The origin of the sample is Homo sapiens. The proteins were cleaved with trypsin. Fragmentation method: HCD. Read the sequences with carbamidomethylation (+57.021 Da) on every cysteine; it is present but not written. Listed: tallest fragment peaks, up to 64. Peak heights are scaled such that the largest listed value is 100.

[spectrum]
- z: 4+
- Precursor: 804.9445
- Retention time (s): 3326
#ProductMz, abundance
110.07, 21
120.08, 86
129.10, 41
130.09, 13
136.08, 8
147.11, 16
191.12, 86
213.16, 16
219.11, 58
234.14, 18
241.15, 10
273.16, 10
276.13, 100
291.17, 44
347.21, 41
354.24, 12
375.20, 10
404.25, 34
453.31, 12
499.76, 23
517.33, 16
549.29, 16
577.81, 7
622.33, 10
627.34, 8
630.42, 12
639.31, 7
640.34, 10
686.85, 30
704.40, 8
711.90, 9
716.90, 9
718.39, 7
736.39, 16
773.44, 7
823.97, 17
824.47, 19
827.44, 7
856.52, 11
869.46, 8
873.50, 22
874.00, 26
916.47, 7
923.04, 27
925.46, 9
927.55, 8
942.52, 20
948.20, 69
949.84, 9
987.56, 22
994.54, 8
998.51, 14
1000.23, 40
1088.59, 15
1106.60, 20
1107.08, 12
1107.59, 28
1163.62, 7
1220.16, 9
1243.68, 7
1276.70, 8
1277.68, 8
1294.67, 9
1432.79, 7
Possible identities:
#1 AFGVPLRTYTHEVVTLWYRAPEILLGSK | very strong
Modifications: none; Molecular formula: C152H234N38O39; Mass error: -0.2 ppm; Share of listed intensity explained: 77%; Bonds covered: 18 of 27; Species: Homo sapiens; Neutral mass: 3215.749 Da; Order taken from the database: A1-F2, P5-T10, W17-R19, P21-E22
Identified fragments: 147.11 y(1) +K, 234.14 y(2) +S, 291.17 y(3) +G, 404.25 y(4) +L, 517.33 y(5) +L, 630.42 y(6) +I, 856.52 y(8) +PE, 927.55 y(9) +A, 1432.79 y(12) +WYR, 716.90 y(12)++, 773.44 y(13)++ +L, 823.97 y(14)++ +T, 873.50 y(15)++ +V, 923.04 y(16)++ +V, 987.56 y(17)++ +E, 704.40 y(18)+++ +H, 948.20 y(24)+++, 1000.23 y(26)+++ +GV, 219.11 b(2) +AF, 276.13 b(3) +G, 375.20 b(4) +V, 1106.60 b(10), 622.33 b(11)++ +H, 686.85 b(12)++ +E, 736.39 b(13)++ +V, 129.10 y(1)-H2O, 130.09 y(1)-NH3, 273.16 y(3)-H2O, 824.47 b(8)-H2O, 1088.59 b(10)-H2O, 827.44 b(15)-H2O++, 191.12 a(2), 347.21 a(4), 110.07 imm. H, 120.08 imm. F, 136.08 imm. Y, 874.00 y(15)++ M+1